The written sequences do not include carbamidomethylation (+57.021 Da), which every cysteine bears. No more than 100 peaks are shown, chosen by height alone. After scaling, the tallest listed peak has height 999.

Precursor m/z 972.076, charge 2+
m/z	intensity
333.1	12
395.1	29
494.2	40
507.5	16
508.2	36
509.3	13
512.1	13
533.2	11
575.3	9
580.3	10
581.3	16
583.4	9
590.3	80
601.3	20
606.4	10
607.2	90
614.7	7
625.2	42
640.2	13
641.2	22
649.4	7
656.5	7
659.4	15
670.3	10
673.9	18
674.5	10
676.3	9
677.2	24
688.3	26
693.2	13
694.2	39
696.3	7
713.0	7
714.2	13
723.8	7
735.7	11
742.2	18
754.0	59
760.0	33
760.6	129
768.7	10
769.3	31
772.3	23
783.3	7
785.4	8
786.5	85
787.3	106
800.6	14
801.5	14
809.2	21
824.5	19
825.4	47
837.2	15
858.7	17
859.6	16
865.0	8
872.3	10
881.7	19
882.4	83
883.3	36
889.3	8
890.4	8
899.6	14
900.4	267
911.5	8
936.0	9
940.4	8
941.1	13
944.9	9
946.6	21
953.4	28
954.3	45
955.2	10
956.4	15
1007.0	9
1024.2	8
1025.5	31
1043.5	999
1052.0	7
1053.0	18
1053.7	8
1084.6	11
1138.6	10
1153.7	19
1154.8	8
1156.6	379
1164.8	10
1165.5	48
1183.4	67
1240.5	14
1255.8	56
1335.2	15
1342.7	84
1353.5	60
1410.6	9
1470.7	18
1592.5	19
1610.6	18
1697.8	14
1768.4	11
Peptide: LLVFQSVLPSVGIGSLSAR (0.99)
Elemental formula: C89H151N23O25
Calculated mass: 1942.1251 Da
Explained intensity: 63%
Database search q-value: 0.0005
Neutral mass: 1942.137 Da
Marked peaks:
m/z 590.3: y6
m/z 601.3: b5
m/z 688.3: b6
m/z 760.6: y8
m/z 769.3: b7-H2O
m/z 787.3: b7
m/z 882.4: b8-H2O
m/z 900.4: b8
m/z 946.6: y10
m/z 1025.5: y11-H2O
m/z 1043.5: y11
m/z 1156.6: y12
m/z 1165.5: b11-H2O
m/z 1183.4: b11
m/z 1255.8: y13
m/z 1342.7: y14
m/z 1353.5: b13

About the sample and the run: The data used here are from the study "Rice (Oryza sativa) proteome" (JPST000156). Sampled organism(s): Oryza sativa. Sample conditions: material: undifferentiated cultured cells; extract: tryptic digest; fraction: IEF fraction 5. The protease used was trypsin. The experiment used LTQ Orbitrap as its mass spectrometer. Fragment tolerance: 0.5 m/z.